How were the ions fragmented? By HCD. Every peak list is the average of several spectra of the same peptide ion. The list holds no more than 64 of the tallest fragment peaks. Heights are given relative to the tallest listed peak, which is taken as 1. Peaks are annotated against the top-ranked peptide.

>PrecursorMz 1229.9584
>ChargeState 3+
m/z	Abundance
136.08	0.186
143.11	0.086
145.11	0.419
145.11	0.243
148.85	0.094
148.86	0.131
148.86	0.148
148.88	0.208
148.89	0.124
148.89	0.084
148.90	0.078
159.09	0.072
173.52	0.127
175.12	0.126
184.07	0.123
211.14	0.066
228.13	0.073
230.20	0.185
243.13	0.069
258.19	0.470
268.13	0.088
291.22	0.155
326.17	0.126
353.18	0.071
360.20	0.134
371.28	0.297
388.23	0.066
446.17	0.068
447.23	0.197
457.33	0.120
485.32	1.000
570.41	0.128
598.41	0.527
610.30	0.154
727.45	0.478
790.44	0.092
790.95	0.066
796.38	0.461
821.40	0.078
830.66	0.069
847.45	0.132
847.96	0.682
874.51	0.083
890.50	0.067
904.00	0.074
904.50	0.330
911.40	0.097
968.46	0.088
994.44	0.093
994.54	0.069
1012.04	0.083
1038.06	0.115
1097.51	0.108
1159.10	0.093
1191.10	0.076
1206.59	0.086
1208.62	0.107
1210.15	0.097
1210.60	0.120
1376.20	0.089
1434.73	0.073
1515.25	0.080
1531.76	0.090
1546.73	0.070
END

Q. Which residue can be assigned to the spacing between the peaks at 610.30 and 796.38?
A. The spacing comes out at 186.08. That corresponds to tryptophan (W), residue mass 186.08.

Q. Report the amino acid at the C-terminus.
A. That is arginine (R).

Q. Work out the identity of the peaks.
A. 136.08 imm(Y), 145.11 tag ion, 159.09 imm(W), 175.12 y1, 211.14 internal-LP, 228.13 internal-IN, 230.20 a1, 243.13 internal-IE, 258.19 b1, 326.17 internal-DLP, 360.20 y3, 371.28 b2, 388.23 internal-DK[iTRAQ4plex], 447.23 y4, 457.33 a3, 485.32 b3, 570.41 a4, 598.41 b4, 610.30 y5, 727.45 b5, 790.44 b11 2+, 790.95 b11 2+ 13C, 796.38 y6, 847.96 b12 2+, 874.51 b6, 904.50 b13 2+, 911.40 y7, 994.44 y8-CH4SO, 994.54 b15-H2O 2+, 1038.06 b16-H2O 2+, 1159.10 y19-CH4SO 2+, 1191.10 y19 2+, 1206.59 y10-CH4SO, 1208.62 precursor-CH4SO 3+, 1531.76 y13-CH4SO

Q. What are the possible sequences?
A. [iTRAQ4plex]-IINIEFGNFDK[iTRAQ4plex]DLPTSPIDLVM[Oxidation]DWYSANR (99%)

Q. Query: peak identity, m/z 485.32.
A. Peak at m/z 485.32, assigned b3: the first 3 residues (IIN), charge 1+.

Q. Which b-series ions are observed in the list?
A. b1, b2, b3, b4, b5, b6, b11, b12 and b13.

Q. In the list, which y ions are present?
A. y1, y3, y4, y5, y6, y7 and y19.